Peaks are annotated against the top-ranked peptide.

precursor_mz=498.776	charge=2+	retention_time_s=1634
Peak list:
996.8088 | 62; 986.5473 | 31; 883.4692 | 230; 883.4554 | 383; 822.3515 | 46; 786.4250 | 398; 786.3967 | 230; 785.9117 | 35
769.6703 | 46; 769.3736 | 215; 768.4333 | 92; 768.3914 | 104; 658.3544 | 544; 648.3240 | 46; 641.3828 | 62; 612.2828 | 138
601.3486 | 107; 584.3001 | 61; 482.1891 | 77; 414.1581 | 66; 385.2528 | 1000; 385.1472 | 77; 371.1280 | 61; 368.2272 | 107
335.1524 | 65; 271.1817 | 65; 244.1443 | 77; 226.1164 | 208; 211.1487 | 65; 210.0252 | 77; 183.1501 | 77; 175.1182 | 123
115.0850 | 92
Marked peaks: y1 175.1182; a2 183.1501; internal PQ 226.1164; y2-NH3 271.1817; y3-NH3 368.2272; y3 385.2528; y5-NH3 584.3001; y6 658.3544; y7-H2O 768.3914; y7-NH3 769.3736; y7 786.3967; y8 883.4692
Rank 1: LPQGTDPLR
Conf.: very high
Elemental formula: C43H73N13O14 | Monoisotopic mass: 995.5400 Da | Intensity explained: 59% | Protein match: Beta-mannosidase (Manba, Q8K2I4) | Position in protein: 605-613 | Neutral mass: 995.537 Da

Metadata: Sample: Mus musculus. The sample: material: urine. Cleaved with trypsin. Instrument for these spectra: TripleTOF 5600.